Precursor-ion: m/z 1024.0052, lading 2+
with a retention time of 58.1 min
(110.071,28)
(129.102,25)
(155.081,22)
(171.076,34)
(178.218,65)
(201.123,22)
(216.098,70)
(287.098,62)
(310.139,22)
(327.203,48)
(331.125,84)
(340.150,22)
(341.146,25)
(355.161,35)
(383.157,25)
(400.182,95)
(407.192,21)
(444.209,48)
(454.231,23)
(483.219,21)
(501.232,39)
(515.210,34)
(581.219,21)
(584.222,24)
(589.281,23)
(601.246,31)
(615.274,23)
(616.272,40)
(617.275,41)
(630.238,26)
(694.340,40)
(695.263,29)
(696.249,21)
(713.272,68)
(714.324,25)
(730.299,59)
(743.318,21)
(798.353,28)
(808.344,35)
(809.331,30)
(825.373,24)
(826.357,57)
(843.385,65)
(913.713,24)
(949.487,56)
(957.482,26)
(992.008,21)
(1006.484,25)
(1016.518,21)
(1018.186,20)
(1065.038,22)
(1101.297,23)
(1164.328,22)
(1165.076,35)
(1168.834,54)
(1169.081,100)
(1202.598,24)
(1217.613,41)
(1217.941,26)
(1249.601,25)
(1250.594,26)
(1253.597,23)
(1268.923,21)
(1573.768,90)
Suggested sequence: VLNM[+15.9949]PNLNADQRNGFIQS (tentative)
Fragment annotation:
- y(2)-H2O, 216.098
- b(3), 327.203
- y(8), 949.487
- p-CH4SO²⁺, 992.008
- y(11), 1249.601
- y(11) iso1, 1250.594
- y(14), 1573.768

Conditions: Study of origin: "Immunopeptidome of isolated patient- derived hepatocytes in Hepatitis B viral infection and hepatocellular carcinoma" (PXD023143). Species of origin: Homo sapiens. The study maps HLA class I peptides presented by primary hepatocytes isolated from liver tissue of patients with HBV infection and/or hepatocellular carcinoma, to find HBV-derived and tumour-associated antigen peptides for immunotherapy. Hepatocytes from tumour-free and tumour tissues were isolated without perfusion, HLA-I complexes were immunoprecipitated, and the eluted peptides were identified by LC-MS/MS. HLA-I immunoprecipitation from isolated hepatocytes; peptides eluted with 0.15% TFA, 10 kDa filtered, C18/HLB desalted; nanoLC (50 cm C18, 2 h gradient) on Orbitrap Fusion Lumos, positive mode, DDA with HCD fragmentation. Recorded for this sample: extract: HLA-I bound peptides (immunoprecipitation). No protease digestion was performed before the peptides were measured. Precursors were fragmented using HCD; instrument: Orbitrap Fusion Lumos.